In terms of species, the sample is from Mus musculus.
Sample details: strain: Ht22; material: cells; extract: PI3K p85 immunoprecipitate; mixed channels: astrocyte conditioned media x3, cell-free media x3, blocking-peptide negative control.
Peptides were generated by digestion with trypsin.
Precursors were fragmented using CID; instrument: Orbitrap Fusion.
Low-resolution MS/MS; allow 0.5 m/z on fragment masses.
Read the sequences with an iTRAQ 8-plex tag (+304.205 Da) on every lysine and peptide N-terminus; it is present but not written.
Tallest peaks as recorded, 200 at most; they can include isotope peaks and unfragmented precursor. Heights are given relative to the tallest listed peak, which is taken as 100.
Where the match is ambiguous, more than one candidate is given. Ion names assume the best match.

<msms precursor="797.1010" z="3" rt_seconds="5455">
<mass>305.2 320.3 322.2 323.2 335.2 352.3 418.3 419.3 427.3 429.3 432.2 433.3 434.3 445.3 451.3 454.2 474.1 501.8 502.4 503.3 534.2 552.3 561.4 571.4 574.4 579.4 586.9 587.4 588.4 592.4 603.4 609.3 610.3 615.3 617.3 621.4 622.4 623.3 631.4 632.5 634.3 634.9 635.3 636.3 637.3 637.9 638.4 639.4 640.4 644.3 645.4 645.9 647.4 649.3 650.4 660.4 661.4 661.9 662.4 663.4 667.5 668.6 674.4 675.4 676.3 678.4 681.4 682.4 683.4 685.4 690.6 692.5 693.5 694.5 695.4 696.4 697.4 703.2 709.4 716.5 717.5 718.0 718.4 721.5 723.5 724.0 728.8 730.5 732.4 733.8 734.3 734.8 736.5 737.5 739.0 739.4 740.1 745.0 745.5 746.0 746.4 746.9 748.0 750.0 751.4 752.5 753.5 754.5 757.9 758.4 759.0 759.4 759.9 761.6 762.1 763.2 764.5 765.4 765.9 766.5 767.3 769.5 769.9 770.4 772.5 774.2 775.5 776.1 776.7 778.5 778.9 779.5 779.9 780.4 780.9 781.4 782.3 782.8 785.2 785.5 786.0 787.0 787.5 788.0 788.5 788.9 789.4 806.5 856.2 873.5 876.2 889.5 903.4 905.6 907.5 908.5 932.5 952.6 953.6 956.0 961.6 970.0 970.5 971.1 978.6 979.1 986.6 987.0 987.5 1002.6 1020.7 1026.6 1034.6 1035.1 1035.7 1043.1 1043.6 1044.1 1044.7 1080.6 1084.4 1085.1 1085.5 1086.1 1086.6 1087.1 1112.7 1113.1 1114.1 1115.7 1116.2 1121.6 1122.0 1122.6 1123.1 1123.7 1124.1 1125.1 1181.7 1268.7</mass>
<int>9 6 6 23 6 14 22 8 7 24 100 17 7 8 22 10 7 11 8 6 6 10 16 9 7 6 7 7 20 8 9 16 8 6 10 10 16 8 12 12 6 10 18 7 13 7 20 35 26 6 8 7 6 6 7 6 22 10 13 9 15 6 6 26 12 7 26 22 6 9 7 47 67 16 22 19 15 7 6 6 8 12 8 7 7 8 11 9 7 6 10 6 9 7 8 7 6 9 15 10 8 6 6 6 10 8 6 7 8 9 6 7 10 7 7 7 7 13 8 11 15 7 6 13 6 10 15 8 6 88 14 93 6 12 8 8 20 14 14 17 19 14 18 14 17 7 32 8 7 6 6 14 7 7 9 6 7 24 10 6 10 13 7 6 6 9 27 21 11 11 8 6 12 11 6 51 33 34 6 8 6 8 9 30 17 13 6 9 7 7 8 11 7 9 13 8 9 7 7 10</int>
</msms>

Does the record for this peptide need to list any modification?
No, there is none to report.

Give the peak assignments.
  693.5 b4
  789.4 y4
  986.6 y15++
  675.4 y3
  952.6 y5
  451.3 y1
  418.3 b1
  588.4 y2
  561.4 b8++
  694.5 b4 iso1
  970.0 b15++
  676.3 y3 iso1
  1002.6 b7-H2O
  1121.6 b8
  953.6 y5 iso1
  1268.7 y8
  634.9 y8++
  685.4 y9++
  907.5 b6
  806.5 b5
  592.4 b3
  1020.7 b7
  1080.6 y6
  419.3 b1 iso1
  1181.7 y7
  908.5 b6 iso1

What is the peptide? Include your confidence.
LSSTLTLTSTQYNSHK (0.99)

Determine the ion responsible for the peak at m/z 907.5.
At m/z 907.5 the ion is b6, which denotes the first 6 residues (LSSTLT), charge 1+.

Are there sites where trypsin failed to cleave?
It has none.

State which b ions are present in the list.
b1, b3, b4, b5, b6, b7, b8 and b15.

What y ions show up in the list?
y1, y2, y3, y4, y5, y6, y7, y8, y9 and y15.